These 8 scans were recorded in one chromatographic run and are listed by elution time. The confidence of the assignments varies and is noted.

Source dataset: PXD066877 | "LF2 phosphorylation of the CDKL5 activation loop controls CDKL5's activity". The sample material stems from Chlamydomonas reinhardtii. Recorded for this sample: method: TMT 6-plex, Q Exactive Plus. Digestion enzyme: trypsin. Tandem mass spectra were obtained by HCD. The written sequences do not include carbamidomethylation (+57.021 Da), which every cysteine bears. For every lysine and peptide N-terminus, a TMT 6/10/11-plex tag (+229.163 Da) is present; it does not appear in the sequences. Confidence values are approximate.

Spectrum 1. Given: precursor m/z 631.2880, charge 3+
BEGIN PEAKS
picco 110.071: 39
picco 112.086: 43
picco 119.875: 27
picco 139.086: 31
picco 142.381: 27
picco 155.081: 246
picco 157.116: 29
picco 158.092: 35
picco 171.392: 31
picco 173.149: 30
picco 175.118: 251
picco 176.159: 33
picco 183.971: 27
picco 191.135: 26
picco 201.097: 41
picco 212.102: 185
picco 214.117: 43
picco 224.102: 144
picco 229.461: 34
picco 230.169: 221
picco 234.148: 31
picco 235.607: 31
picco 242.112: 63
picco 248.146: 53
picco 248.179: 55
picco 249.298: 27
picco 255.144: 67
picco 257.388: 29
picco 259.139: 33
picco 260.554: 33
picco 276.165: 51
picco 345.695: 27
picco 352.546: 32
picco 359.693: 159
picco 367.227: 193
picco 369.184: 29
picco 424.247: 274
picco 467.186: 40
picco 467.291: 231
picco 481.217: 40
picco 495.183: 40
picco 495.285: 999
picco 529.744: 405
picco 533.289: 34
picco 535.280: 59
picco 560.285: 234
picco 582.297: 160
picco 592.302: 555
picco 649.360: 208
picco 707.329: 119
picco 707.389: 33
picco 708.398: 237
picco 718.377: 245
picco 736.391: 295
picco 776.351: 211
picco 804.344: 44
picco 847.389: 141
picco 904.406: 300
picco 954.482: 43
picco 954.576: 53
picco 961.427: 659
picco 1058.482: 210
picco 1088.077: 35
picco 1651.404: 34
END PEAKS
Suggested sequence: HGAPGSPGGAS[+79.9663]DGGTTTR
Estimated confidence: firm, 99%
Modifications: phosphorylation on S11 | Theoretical neutral mass: 1890.8424 Da | Error: -0.1 ppm | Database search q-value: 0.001
Fragment annotation: y1 = 175.118; y2 = 276.165; y5 = 535.280; y6 = 592.302; y7 = 707.329; b1 = 367.227; b2 = 424.247; b3 = 495.285; b3²⁺ = 248.146; b5 = 649.360; b6 = 736.391; y1-NH3 = 158.092; y2-NH3 = 259.139; y8-H3PO4 = 776.351; y9-H3PO4 = 847.389; y10-H3PO4 = 904.406; y11-H3PO4 = 961.427; y11-H3PO4²⁺ = 481.217; y12-H3PO4 = 1058.482; y12-H3PO4²⁺ = 529.744; b6-H2O = 718.377; b6-H2O²⁺ = 359.693; a3 = 467.291; a6 = 708.398; int PG = 155.081; int PGG = 212.102; int PGS-H2O = 224.102; int PGS = 242.112; imm(H) = 110.071; imm(R-NH3) = 112.086; intact tag = 230.169

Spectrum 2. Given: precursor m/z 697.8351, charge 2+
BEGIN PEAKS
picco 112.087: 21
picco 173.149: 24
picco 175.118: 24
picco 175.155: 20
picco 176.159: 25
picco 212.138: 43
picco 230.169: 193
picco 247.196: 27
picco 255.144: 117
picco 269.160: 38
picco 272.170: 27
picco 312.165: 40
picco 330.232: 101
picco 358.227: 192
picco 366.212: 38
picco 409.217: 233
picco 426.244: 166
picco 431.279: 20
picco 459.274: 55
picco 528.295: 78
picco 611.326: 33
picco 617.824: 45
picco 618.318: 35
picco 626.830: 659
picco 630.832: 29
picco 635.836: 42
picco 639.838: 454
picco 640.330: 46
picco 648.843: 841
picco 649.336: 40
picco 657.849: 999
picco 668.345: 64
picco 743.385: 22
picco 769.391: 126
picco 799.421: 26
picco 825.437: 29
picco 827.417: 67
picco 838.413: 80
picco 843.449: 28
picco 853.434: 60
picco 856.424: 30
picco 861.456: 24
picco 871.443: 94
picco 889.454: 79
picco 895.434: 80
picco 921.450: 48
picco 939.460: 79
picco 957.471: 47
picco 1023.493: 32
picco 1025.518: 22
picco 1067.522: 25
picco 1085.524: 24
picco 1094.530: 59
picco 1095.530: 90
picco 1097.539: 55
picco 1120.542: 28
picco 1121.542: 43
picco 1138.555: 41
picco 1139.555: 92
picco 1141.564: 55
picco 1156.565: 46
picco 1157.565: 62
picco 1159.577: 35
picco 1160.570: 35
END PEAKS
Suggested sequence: QTS[+79.9663]TGGQPGPR
Estimated confidence: good, 95%
Modifications: phosphorylation on S3 | Theoretical neutral mass: 1393.6554 Da | Error: +0.2 ppm
Fragment annotation: y1 = 175.118; y2 = 272.170; y4 = 426.244; y6 = 611.326; y7 = 668.345; y8 = 769.391; b1 = 358.227; b2 = 459.274; y2-NH3 = 255.144; y3-NH3 = 312.165; y4-NH3 = 409.217; y9-H3PO4 = 838.413; y10-H3PO4 = 939.460; b3-H3PO4 = 528.295; b6-H3PO4 = 743.385; b7-H3PO4 = 871.443; b9-H3PO4 = 1025.518; a1 = 330.232; a2 = 431.279; precursor-H3PO4²⁺ = 648.843; imm(R-NH3) = 112.087; intact tag = 230.169

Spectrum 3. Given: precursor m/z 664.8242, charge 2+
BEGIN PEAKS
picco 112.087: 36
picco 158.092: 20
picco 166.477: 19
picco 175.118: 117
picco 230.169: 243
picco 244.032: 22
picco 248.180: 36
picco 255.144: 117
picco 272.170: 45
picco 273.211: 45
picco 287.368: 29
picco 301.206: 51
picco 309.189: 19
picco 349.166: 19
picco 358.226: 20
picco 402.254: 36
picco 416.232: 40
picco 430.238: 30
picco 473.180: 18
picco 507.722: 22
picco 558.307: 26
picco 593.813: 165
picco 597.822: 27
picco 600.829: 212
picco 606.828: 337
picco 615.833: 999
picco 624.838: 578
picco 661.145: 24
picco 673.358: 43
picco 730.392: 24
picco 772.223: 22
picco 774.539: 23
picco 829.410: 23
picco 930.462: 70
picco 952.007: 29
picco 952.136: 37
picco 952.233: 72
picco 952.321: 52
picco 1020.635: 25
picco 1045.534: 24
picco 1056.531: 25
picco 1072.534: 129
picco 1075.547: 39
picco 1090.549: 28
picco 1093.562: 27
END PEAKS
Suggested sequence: ATSS[+79.9663]ATAASPR
Estimated confidence: tentative, 50%
Runners-up: ATS[+79.9663]SATAASPR [tentative, 50%]
The doubt is over which residue is modified.
Fragment annotation (top candidate): y1 = 175.118; y2 = 272.170; y4 = 430.238; y7 = 673.358; b1 = 301.206; b2 = 402.254; y1-NH3 = 158.092; y2-NH3 = 255.144; y9-H3PO4 = 829.410; y10-H3PO4 = 930.462; b4-H3PO4 = 558.307; b6-H3PO4 = 730.392; a1 = 273.211; precursor-H3PO4²⁺ = 615.833; imm(R-NH3) = 112.087; intact tag = 230.169

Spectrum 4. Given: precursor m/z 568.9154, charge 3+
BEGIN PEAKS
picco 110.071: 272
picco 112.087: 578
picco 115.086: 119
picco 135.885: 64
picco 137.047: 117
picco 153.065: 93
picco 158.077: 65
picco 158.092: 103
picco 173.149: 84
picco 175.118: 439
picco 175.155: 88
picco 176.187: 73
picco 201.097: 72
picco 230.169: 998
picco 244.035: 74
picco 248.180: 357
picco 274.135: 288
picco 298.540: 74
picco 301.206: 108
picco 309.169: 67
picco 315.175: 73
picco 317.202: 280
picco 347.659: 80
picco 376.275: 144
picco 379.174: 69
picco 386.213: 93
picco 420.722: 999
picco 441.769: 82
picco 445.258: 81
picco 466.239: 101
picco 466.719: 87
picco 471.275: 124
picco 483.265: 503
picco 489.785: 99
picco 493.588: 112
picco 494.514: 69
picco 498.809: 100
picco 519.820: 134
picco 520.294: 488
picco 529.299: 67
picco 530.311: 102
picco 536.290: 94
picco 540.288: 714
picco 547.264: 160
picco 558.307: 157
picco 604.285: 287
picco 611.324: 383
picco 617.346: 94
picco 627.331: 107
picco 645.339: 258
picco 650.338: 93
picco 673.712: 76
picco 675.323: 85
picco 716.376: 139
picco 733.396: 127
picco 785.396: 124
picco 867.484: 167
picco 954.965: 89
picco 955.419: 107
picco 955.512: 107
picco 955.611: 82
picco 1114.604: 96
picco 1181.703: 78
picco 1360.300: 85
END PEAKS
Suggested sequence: SPGSSAS[+79.9663]M[+15.9949]AGPAGM[+15.9949]R
Estimated confidence: firm, 99%
Modifications: phosphorylation on S7, oxidation on M8 and oxidation on M14 | Theoretical neutral mass: 1703.7211 Da | Error: +1.9 ppm | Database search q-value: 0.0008
Fragment annotation: y1 = 175.118; y3 = 379.174; y5 = 547.264; y5²⁺ = 274.135; y6 = 604.285; y7 = 675.323; b1 = 317.202; b3 = 471.275; b4 = 558.307; b5 = 645.339; b6 = 716.376; y1-NH3 = 158.092; y2-NH3²⁺ = 153.065; y3-CH4SO = 315.175; y4-CH4SO = 386.213; y5-CH4SO = 483.265; y6-CH4SO = 540.288; y7-CH4SO = 611.324; b5-H2O = 627.331; b7-H3PO4 = 785.396; a4 = 530.311; a5 = 617.346; imm(R-NH3) = 112.087; intact tag = 230.169

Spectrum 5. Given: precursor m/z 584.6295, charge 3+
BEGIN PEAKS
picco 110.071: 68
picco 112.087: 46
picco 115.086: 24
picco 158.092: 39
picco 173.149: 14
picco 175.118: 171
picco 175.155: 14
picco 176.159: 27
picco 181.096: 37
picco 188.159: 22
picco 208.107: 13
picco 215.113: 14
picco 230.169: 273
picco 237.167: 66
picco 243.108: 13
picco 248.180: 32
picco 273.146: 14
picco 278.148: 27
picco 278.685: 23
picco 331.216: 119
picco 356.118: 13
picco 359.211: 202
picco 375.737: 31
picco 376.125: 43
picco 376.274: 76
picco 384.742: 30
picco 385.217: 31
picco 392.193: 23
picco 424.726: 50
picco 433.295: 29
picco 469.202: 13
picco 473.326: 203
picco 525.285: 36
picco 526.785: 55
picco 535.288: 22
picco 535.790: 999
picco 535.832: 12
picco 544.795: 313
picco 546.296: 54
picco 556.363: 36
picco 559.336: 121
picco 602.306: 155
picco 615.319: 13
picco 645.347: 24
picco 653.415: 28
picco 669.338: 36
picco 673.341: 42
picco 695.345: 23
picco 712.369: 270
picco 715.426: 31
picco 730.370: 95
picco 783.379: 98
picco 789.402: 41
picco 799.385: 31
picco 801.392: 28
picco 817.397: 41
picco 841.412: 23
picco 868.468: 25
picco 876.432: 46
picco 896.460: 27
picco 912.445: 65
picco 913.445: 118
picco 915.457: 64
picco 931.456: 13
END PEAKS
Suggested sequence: GGSGGGAGSSPPT[+79.9663]PK
Estimated confidence: good, 95%
Modifications: phosphorylation on T13 | Theoretical neutral mass: 1750.8657 Da | Error: +0.6 ppm | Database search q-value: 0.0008
Fragment annotation: y1 = 376.274; y2 = 473.326; y2²⁺ = 237.167; y5²⁺ = 424.726; b6 = 602.306; b7 = 673.341; b8 = 730.370; b9 = 817.397; y3-H3PO4 = 556.363; y3-H3PO4²⁺ = 278.685; y4-H3PO4 = 653.415; y5-H3PO4²⁺ = 375.737; b9-H2O = 799.385; a7 = 645.347; a9 = 789.402; precursor²⁺ = 876.432; int GGGA = 243.108; int PPT[+79.9663] = 376.125; intact tag = 230.169

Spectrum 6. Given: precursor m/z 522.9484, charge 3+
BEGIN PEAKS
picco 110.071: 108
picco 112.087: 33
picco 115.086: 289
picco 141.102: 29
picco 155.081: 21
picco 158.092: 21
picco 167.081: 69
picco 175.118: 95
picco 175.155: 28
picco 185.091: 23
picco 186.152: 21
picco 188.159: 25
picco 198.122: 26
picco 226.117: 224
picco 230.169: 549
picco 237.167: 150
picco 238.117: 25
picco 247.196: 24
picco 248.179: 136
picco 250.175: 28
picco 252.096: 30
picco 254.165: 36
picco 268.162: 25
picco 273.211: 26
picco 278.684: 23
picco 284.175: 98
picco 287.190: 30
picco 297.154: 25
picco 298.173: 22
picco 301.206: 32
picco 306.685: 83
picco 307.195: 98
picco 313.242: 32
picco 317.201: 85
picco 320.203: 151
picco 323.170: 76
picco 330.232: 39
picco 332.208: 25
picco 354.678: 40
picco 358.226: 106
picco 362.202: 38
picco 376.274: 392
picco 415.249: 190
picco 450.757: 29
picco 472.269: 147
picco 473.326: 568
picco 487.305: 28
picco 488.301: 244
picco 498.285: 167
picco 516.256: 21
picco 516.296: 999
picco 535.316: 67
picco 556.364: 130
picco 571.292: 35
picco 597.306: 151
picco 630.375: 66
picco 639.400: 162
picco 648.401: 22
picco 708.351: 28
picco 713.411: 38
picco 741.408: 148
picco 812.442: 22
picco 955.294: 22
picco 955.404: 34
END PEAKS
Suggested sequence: GAGTPQATT[+79.9663]PK
Estimated confidence: firm, 98%
Modifications: phosphorylation on T9 | Theoretical neutral mass: 1565.8220 Da | Error: +0.9 ppm
Fragment annotation: y1 = 376.274; y2 = 473.326; y2²⁺ = 237.167; b1 = 287.190; b2 = 358.226; b3 = 415.249; b4 = 516.296; b6 = 741.408; b7 = 812.442; y3-H3PO4 = 556.364; y3-H3PO4²⁺ = 278.684; b4-H2O = 498.285; a2 = 330.232; a4 = 488.301; a6 = 713.411; int PQ-CO = 198.122; int PQ = 226.117; int PQA = 297.154; intact tag = 230.169

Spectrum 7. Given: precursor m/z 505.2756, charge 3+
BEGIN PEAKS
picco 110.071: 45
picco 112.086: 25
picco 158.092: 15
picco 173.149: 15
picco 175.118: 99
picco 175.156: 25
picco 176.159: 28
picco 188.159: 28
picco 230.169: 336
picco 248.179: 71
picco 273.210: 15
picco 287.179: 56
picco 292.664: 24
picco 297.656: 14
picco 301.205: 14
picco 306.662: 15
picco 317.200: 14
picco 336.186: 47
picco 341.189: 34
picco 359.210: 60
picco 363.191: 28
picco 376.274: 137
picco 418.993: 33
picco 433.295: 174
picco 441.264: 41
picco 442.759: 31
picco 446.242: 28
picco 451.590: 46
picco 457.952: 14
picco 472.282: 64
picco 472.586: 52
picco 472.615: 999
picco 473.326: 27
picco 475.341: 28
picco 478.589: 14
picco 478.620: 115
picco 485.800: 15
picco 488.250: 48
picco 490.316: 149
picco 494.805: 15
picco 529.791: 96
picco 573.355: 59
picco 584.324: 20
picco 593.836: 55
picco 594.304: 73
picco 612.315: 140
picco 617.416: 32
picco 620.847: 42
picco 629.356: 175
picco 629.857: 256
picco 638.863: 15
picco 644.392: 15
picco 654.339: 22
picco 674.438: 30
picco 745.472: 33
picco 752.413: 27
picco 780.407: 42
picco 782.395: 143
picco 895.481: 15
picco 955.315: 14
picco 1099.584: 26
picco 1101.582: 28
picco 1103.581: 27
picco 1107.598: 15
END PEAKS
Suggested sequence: SES[+79.9663]RAGLAGK
Estimated confidence: firm, 98%
Modifications: phosphorylation on S3 | Theoretical neutral mass: 1512.8067 Da | Error: -1.1 ppm | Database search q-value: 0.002
Fragment annotation: y1 = 376.274; y2 = 433.295; y4 = 617.416; y5 = 674.438; y6 = 745.472; b1 = 317.200; b2 = 446.242; y8-H3PO4²⁺ = 485.800; b4-H3PO4²⁺ = 336.186; precursor-H3PO4³⁺ = 472.615; imm(R-NH3) = 112.086; intact tag = 230.169

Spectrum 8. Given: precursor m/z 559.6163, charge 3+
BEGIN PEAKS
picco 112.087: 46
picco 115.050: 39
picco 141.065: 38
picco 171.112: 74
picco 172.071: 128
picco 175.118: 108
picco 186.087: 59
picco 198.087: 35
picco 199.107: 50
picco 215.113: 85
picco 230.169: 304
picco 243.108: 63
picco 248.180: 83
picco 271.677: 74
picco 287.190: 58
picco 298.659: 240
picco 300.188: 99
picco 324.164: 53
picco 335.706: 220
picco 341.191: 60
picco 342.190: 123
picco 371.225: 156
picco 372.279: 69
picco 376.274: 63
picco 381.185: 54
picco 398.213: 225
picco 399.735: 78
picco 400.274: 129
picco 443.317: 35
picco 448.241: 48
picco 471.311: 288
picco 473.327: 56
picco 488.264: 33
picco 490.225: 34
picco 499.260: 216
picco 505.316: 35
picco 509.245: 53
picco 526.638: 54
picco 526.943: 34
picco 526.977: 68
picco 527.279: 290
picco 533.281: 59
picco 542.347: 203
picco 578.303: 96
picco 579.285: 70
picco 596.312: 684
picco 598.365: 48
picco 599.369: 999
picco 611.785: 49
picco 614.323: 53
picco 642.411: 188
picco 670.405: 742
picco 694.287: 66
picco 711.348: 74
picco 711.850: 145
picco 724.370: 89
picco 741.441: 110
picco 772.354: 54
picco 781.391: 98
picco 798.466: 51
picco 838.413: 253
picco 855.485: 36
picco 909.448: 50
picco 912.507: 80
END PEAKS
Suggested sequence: GLAAGAAGGGAPTGPS[+79.9663]R
Estimated confidence: firm, 98%
Modifications: phosphorylation on S16 | Theoretical neutral mass: 1675.8246 Da | Error: +1.5 ppm | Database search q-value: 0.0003
Fragment annotation: y1 = 175.118; y6 = 694.287; b1 = 287.190; b2 = 400.274; b3 = 471.311; b4 = 542.347; b5 = 599.369; b6 = 670.405; b7 = 741.441; b8 = 798.466; b9 = 855.485; b10 = 912.507; y3-H3PO4 = 341.191; y4-H3PO4 = 398.213; y5-H3PO4 = 499.260; y6-H3PO4 = 596.312; y6-H3PO4²⁺ = 298.659; y8-H3PO4 = 724.370; y9-H3PO4 = 781.391; y10-H3PO4 = 838.413; y11-H3PO4 = 909.448; a2 = 372.279; a3 = 443.317; a6 = 642.411; int GG = 115.050; int PT-CO = 171.112; int GGG = 172.071; int AGG = 186.087; int PT = 199.107; int AGGG = 243.108; imm(R-NH3) = 112.087; intact tag = 230.169